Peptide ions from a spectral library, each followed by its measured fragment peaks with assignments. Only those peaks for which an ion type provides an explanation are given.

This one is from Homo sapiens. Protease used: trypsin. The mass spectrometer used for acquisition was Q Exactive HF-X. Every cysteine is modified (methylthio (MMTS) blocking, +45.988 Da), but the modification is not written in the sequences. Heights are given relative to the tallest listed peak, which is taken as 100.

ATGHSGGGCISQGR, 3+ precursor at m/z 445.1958
[101.071, 35] Imm-Q
[110.072, 53] Imm-H
[112.087, 10] Imm-R-NH3
[158.092, 25] y1-NH3
[175.119, 43] y1
[215.114, 13] y2-NH3
[232.140, 20] y2
[339.177, 9] a4
[343.172, 11] y3-NH3
[360.197, 16] y3
[367.171, 9] b4
[430.204, 6] y4-NH3
[447.230, 100] y4
[454.203, 9] b5
[560.313, 12] y5
[607.250, 5] b8-H2O
[625.264, 12] b8
[746.266, 6] a9
[774.271, 7] b9
Match probability: 99%

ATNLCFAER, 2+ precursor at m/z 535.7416
[120.081, 47] Imm-F
[145.098, 30] a2
[155.083, 15] b2-H2O
[173.091, 22] b2
[175.119, 60] y1
[269.127, 22] b3-H2O
[287.136, 20] b3
[522.273, 43] y4
[671.262, 100] y5
[784.347, 26] y6
[898.397, 46] y7
Match probability: 99%

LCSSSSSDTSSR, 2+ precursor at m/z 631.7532
[147.076, 8] int SS-CO
[175.072, 7] int SS
[175.119, 5] y1
[235.093, 71] a2
[263.088, 40] b2
[332.110, 6] b3-H2O
[349.182, 6] y3
[350.119, 9] b3
[419.142, 4] b4-H2O
[450.231, 12] y4
[491.710, 7] y10-H2O²⁺
[524.184, 3] b5
[565.256, 10] y5
[622.753, 10] precursor-H2O²⁺
[652.288, 23] y6
[739.323, 41] y7
[826.352, 36] y8
[895.377, 7] y9-H2O
[913.382, 35] y9
[982.405, 7] y10-H2O
[983.394, 4] y10-NH3
[1000.417, 100] y10
[1149.413, 22] y11
Match probability: 99%